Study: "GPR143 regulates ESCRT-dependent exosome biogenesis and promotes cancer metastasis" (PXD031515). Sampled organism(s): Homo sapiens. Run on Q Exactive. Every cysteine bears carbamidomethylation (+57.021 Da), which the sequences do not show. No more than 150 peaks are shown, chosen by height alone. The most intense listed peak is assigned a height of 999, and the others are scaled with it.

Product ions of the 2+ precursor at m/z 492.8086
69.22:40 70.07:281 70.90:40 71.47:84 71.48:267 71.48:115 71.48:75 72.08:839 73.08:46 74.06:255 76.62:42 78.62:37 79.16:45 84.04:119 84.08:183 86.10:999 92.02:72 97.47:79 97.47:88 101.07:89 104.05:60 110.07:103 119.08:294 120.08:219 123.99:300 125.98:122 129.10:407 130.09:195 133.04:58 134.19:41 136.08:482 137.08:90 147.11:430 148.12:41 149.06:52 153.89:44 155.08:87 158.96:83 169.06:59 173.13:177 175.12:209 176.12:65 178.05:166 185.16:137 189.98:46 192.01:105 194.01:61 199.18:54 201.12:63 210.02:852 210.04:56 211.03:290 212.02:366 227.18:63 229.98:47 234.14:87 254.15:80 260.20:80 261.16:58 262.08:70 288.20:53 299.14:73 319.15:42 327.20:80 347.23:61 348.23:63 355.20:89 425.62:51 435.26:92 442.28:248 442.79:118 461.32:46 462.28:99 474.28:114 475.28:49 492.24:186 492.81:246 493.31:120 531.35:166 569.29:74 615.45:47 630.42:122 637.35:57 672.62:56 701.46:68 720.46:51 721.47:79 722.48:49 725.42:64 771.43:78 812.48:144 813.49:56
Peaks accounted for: 147.11 is y1 +K | 260.20 is y2 +I | 347.23 is y3 +S | 630.42 is y6 +AVI | 355.20 is b3 +(ac)-SPK | 725.42 is b7 | 129.10 is y1-H2O | 130.09 is y1-NH3 | 254.15 is b5-H2O(2+) | 327.20 is a3 | 492.81 is parent(2+) | 70.07 is imm. P | 72.08 is imm. V | 84.08 is imm. K-NH3 | 86.10 is imm. L/I | 73.08 is imm. V iso1 | 148.12 is y1 iso1 | 493.31 is parent(2+) iso1
Shortlist:
#1 (ac)-SPKAVISIK	0.98
Molecular formula: C45H81N11O13
Cleavages seen: 4 of 8
Organism: Homo sapiens
Observed mass: 983.603 Da